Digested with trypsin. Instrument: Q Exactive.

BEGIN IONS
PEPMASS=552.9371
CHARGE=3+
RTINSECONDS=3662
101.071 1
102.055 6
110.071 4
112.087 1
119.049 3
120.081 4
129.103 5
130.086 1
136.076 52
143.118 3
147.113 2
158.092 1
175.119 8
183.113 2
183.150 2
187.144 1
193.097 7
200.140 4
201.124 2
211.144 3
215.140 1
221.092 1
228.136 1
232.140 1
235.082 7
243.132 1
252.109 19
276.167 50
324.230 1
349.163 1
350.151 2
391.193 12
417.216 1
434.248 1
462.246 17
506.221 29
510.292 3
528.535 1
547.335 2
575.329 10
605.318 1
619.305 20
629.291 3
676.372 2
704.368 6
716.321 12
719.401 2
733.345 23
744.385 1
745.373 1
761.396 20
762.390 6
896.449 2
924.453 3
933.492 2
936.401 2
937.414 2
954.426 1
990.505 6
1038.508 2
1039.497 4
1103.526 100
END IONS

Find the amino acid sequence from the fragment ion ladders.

At charge 3+, a precursor m/z of 552.9371 gives a neutral mass of 1655.789 Da.

y ions, from the C-terminus, starting at water plus a proton (19.018):
y1 175.119: +156.101 = R
y2 276.167: +101.048 = T
y3 391.193: +115.026 = D
y4 506.221: +115.028 = D
y5 619.305: +113.084 = L/I
y6 733.345: +114.040 = N
From the final y ion to the whole peptide (MH+): 923.45 = an open gap

The b-ion series, read from the N-terminus, with a start of 1.007 (one proton):
b2 252.109: +251.102 = a mass that would fit H + N
b3 349.163: +97.054 = P
b4 462.246: +113.083 = L/I
b5 575.329: +113.083 = L/I
b6 704.368: +129.039 = E
b7 761.396: +57.028 = G
b8 924.453: +163.057 = Y
b9 1038.508: +114.055 = N

The steps fix [251.102]PLLEGYNLDDTR, where a mass stands for residues that they leave open. Any L could be I.

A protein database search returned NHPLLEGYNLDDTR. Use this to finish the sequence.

NH weighs 251.102, for the gap of 251.102.
Peptide mass: 1655.790 Da (calculated).

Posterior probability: 99%
Fragment matches: 102.055 immonium E | 110.071 immonium H | 112.087 immonium R-NH3 | 136.076 immonium Y | 158.092 y1-NH3 | 175.119 y1 | 183.150 internal PL-CO | 193.097 internal GY-CO | 200.140 internal NL-CO | 211.144 internal PL | 215.140 internal LE-CO | 221.092 internal GY | 228.136 internal NL | 235.082 b2-NH3 | 243.132 internal LE | 252.109 b2 | 276.167 y2 | 324.230 internal PLL | 349.163 b3 | 391.193 y3 | 434.248 a4 | 462.246 b4 | 506.221 y4 | 510.292 internal PLLEG | 547.335 a5 | 575.329 b5 | 619.305 y5 | 704.368 b6 | 716.321 y6-NH3 | 733.345 y6 | 761.396 b7 | 924.453 b8 | 936.401 y8-NH3 | 1038.508 b9